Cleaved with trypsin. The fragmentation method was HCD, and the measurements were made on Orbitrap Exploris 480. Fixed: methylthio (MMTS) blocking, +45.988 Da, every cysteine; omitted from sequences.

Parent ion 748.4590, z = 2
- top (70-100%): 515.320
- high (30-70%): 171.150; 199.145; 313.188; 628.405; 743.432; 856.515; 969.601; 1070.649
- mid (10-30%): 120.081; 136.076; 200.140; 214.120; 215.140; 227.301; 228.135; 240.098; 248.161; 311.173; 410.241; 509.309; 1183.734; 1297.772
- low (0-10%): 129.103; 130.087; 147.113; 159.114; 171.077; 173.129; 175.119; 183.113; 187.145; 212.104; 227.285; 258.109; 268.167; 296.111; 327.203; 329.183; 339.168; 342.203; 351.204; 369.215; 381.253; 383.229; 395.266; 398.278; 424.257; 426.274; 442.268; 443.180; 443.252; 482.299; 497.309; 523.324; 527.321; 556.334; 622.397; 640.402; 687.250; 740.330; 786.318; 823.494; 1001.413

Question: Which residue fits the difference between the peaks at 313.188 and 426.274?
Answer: The gap comes to 113.086. The residue that fits is leucine or isoleucine (L/I), residue mass 113.084.

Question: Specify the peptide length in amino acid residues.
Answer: Residues: 14.

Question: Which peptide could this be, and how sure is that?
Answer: {"VVNLTLIDLPGLTK": 0.99}

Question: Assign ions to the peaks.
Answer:
y1-H2O	129.103
y1-NH3	130.087
y1	147.113
a2	171.150
int LT-CO	187.145
b2	199.145
int NL-CO	200.140
int VN	214.120
int LT	215.140
int NL	228.135
y2	248.161
int LPG	268.167
int NLT-H2O	311.173
b3	313.188
int VNL	327.203
int NLT	329.183
int LID	342.203
int PGLT	369.215
int LPGL	381.253
a4	398.278
b4	426.274
int NLTL	442.268
int TLID	443.252
y5-H2O	497.309
b5-H2O	509.309
y5	515.320
b5	527.321
b6-H2O	622.397
y6	628.405
b6	640.402
y7	743.432
y8	856.515
y9	969.601
y10	1070.649
y11	1183.734
y12	1297.772

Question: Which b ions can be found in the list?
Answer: b2, b3, b4, b5 and b6.

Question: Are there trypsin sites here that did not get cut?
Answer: No.

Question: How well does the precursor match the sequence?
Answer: Taking 748.4583 as the calculated m/z, the error equals +0.9 ppm.